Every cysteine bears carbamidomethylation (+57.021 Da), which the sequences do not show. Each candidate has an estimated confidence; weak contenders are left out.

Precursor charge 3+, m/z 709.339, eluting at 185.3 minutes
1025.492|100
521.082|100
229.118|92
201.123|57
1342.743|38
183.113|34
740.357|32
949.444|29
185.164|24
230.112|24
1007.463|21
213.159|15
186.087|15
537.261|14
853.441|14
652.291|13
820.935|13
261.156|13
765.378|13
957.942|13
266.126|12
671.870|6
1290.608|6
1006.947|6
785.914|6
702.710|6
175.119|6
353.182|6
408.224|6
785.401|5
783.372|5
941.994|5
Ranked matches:
1. LDANFFQHQPYLDEFNK (0.99)
PTMs: none
Chemical formula: C99H136N24O29
Share of listed intensity explained: 50%
Peaks accounted for:
1025.492 y8
229.118 b2
201.123 a2
949.444 y15²⁺
186.087 internal AN
537.261 y4
652.291 y5
261.156 y2
765.378 y6
266.126 internal QH
1290.608 y10
408.224 y3
783.372 y12²⁺

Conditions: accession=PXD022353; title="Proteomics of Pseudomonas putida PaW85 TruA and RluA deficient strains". Material from Pseudomonas putida KT2440 was analysed. Cells grown in M9 glucose + casamino acids to mid-log (OD580 ~1.0); whole-cell proteome trypsin digested; label-free LC-MS/MS on Agilent 1200 nanoLC with LTQ Orbitrap XL; MaxQuant/Perseus quantification. Experimental condition: strain: PaW85 (KT2440 isogenic); material: whole cells; genotype: rluA deletion; medium: M9 glucose + casamino acids; time: mid-log phase. Cleavage enzyme: trypsin. Spectra were acquired on LTQ Orbitrap XL.